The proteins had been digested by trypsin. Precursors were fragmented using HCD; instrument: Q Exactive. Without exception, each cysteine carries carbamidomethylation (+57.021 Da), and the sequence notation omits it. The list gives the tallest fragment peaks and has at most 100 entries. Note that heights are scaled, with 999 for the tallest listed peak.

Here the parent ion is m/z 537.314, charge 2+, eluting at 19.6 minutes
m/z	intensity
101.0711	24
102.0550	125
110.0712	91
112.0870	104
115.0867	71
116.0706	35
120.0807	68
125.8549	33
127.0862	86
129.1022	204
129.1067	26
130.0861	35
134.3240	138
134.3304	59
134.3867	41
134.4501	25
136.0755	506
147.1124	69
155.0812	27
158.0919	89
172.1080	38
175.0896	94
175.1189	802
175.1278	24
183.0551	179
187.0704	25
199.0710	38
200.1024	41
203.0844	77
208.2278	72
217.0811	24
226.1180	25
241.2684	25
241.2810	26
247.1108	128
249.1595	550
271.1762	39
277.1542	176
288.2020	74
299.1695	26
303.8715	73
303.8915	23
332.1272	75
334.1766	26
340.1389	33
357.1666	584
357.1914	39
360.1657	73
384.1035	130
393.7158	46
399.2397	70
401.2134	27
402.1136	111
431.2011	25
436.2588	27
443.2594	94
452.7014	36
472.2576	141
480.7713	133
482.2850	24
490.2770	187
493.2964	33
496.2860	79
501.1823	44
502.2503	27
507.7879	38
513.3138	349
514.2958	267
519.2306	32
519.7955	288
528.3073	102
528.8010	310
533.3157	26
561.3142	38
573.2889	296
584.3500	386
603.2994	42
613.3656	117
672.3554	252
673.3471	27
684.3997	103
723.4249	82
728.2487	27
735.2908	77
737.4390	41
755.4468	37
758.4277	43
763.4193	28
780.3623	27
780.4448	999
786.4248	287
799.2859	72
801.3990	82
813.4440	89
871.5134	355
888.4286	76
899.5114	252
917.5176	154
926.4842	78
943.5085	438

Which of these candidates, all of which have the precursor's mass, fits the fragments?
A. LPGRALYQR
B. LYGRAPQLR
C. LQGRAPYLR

It's B: LYGRAPQLR. In terms of matched b and y ions, the counts are 3 for A, 13 for B and 7 for C.

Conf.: near certain
Peak labels:
mz,ion
101.07,imm. Q
112.09,imm. R-NH3
136.08,imm. Y
158.09,y1-NH3
175.12,y1
226.12,int PQ
249.16,a2
271.18,y2-NH3
277.15,b2
288.20,y2
334.18,b3
393.72,b7^2
399.24,y7^2
480.77,y8^2
490.28,b4
496.29,y4-NH3
513.31,y4
528.31,prec-H2O^2
528.80,prec-NH3^2
533.32,a5
561.31,b5
584.35,y5
723.42,y6-NH3
758.43,a7
780.44,y7-NH3
786.42,b7
871.51,a8
899.51,b8
943.51,y8-NH3